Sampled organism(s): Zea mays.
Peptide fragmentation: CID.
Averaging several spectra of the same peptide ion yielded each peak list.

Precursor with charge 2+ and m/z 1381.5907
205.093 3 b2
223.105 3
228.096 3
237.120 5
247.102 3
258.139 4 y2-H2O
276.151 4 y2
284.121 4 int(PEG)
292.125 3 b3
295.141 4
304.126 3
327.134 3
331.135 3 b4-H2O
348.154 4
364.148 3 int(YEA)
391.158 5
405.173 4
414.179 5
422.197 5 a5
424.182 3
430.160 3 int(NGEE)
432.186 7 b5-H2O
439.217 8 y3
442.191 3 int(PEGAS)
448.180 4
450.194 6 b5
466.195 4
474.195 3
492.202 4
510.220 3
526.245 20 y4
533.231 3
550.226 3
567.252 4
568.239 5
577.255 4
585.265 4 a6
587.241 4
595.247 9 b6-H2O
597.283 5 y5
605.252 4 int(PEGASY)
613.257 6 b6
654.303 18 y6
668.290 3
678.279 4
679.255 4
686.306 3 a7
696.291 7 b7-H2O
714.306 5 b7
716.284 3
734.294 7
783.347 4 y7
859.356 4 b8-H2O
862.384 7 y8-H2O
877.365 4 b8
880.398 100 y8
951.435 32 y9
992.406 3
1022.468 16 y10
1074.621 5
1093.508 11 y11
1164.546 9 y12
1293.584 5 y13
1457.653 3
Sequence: GFSGTYTYNGEEYEAAAAPEGASYEK (99%)
Chemical formula: C122H168N28O46 | Calculated mass: 2761.1668 Da | Intensity explained: 74% | Stretches of unproven order: G1-F2, G4-T5, N9-Y13, E25-K26